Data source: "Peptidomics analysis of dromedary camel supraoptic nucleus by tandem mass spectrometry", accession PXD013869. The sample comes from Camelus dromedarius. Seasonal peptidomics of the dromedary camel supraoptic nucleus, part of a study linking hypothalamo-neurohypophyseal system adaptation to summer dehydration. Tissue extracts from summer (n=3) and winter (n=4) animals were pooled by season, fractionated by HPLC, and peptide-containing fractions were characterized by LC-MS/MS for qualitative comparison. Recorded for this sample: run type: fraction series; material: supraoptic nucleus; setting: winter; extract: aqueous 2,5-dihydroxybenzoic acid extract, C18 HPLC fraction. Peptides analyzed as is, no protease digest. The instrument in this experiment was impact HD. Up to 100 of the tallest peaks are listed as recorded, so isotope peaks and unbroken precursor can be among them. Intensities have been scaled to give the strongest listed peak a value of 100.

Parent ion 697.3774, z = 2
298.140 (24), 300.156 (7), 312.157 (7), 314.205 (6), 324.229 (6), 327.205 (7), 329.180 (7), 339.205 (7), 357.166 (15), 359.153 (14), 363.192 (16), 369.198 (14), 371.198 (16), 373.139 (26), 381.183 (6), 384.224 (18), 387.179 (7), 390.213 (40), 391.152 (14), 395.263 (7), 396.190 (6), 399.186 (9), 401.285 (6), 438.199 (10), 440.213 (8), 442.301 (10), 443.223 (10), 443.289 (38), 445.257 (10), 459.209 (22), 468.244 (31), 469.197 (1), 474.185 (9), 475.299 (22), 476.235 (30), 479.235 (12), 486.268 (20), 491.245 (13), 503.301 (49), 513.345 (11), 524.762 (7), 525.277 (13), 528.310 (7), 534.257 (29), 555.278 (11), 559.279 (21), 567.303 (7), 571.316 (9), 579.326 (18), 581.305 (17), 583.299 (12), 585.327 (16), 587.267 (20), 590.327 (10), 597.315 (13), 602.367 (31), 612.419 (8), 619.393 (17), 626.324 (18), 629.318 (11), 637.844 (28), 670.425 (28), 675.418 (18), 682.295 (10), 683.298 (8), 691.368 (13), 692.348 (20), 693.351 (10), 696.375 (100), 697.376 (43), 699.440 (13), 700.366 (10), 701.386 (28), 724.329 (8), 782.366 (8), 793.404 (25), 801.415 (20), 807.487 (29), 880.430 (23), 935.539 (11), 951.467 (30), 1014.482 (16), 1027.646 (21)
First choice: ISEEQHRAPLIT
Certainty: 99%
Modified residues: none; Elemental formula: C60H100N18O20; Matched intensity: 27%; Bond coverage: 9 of 11; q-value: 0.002; Protein match: Reticulon-1 (Cadr_000006044, A0A5N4E0M7); Organism: Camelus dromedarius; Measured neutral mass: 1392.740 Da; Order taken from the database: I1-S2
Annotated peaks: 443.289 [y(4)] | 670.425 [y(6)] | 807.487 [y(7)] | 935.539 [y(8)] | 597.315 [y(10)(2+)] | 459.209 [b(4)] | 587.267 [b(5)] | 724.329 [b(6)] | 880.430 [b(7)] | 951.467 [b(8)] | 476.235 [b(8)(2+)] | 524.762 [b(9)(2+)] | 581.305 [b(10)(2+)] | 637.844 [b(11)(2+)] | 327.205 [y(6)-NH3(2+)] | 312.157 [b(3)-H2O] | 697.376 [precursor(2+)] | 324.229 [internal-PLI] | 395.263 [internal-APLI] | 474.185 [internal-SEEQ]